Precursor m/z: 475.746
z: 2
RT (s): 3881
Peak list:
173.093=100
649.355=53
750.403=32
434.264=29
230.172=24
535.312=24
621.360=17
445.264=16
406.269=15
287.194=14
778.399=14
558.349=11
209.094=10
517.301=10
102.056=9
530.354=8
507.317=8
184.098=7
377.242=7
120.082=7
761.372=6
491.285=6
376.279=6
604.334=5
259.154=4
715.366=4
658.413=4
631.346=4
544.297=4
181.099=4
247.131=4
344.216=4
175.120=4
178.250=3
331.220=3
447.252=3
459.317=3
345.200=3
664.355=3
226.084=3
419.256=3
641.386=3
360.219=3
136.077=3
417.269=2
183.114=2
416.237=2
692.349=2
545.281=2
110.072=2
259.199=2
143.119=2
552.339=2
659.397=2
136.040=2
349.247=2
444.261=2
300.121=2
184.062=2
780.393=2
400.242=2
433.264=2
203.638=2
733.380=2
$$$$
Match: [TMT6plex]-GFTNEPG 90%
Modified residues: a TMT 6/10/11-plex tag on the N-terminus | Chemical formula: C39[13C]4H64N9[15N]O14 | Backbone bonds with an ion: 5 of 6 | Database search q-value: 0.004 | Measured neutral mass: 949.477 Da | Cleavage: one end was not made by the enzyme
Annotation:
102.056	imm(E)
120.082	imm(F)
173.093	y(2)
230.172	tag ion
259.199	a(1)
287.194	b(1)
406.269	a(2)
434.264	b(2)
507.317	a(3)
517.301	b(3)-H2O
535.312	b(3)
621.360	a(4)
631.346	b(4)-H2O
649.355	b(4)
750.403	a(5)
761.372	b(5)-NH3
778.399	b(5)

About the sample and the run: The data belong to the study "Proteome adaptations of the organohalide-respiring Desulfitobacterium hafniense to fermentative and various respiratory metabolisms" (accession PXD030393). Sample from Desulfitobacterium hafniense DCB-2. The sample: strain: DCB-2; material: cells; extract: OFF-Gel peptide fraction; fraction: 01. Cleavage enzyme: trypsin. The spectra come from Orbitrap Fusion Lumos, and fragmentation was by HCD.